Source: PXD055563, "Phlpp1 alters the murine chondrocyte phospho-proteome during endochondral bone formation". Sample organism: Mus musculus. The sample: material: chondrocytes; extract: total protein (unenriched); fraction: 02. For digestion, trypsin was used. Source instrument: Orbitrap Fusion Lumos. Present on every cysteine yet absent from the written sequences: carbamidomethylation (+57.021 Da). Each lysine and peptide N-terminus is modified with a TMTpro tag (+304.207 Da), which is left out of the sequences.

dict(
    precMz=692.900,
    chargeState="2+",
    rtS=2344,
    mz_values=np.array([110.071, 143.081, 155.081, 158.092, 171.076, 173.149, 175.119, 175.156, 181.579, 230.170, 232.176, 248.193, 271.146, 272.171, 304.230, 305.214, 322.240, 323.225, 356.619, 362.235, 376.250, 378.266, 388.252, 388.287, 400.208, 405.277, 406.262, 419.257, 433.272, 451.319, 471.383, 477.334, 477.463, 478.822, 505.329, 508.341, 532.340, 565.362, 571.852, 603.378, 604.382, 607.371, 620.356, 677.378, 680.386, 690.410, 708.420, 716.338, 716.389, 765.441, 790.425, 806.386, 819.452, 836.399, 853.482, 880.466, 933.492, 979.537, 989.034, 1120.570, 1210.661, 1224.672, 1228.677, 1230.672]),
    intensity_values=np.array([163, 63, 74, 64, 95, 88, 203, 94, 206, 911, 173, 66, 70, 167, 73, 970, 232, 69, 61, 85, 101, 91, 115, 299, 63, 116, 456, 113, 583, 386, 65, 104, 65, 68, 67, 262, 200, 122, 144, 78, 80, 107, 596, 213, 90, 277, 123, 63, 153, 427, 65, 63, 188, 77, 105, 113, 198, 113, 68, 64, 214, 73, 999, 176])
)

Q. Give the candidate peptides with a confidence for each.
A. TVDGP(ox)SGK (probable, 90%)

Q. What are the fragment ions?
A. 451.32 y1, 508.34 y2, 708.42 y4, 765.44 y5, 880.47 y6, 979.54 y7, 406.26 b1, 505.33 b2, 620.36 b3, 677.38 b4, 790.43 b5, 690.41 y4-H2O, 378.27 a1, 477.33 a2, 305.21 whole tag

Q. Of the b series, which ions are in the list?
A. b1, b2, b3, b4 and b5.

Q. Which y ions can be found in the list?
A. y1, y2, y4, y5, y6 and y7.

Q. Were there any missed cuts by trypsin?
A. None.